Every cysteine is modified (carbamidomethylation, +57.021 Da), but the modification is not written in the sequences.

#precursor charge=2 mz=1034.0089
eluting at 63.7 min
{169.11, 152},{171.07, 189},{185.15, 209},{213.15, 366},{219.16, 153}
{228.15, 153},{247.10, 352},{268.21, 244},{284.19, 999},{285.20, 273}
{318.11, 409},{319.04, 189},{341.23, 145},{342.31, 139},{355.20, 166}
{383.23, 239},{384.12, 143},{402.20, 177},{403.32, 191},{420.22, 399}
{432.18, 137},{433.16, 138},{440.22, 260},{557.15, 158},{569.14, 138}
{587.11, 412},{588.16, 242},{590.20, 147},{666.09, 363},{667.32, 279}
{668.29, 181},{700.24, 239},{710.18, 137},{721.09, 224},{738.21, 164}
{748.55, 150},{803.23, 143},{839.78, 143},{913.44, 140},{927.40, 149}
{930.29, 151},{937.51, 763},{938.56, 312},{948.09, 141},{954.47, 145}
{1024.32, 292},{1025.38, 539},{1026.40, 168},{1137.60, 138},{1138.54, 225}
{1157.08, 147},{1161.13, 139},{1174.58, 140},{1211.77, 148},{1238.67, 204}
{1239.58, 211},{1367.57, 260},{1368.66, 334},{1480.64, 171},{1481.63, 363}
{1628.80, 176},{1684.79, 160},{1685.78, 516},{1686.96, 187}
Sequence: DPAVGFLETISPGYSIHTY 0.99
Modified residues: none; Formula: C96H139N21O30; Bond coverage: 11 of 18; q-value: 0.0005; Source protein: Lysosomal acid glucosylceramidase (GBA1, P04062); Observed mass: 2066.003 Da
Ions assigned: a2 = 185.15; b2 = 213.15; b3 = 284.19; a4 = 355.20; b4 = 383.23; y3-H2O = 402.20; y3 = 420.22; b5 = 440.22; b6-H2O or y10++ = 569.14; b6 = 587.11; b7 = 700.24; b9 = 930.29; y8 = 937.51; y8 M+1 = 938.56; y9 = 1024.32; p-H2O++ = 1025.38; y10 = 1137.60; y11 = 1238.67; y12 = 1367.57; y13 = 1480.64; y15 = 1684.79

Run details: Organisms in this study: Homo sapiens and Human coronavirus OC43. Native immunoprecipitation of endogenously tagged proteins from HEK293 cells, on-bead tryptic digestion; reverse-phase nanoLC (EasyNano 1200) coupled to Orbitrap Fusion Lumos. Digest: trypsin. Setup: Orbitrap Fusion Lumos, HCD. Fragments were measured at unit resolution, so match them within 0.5 m/z.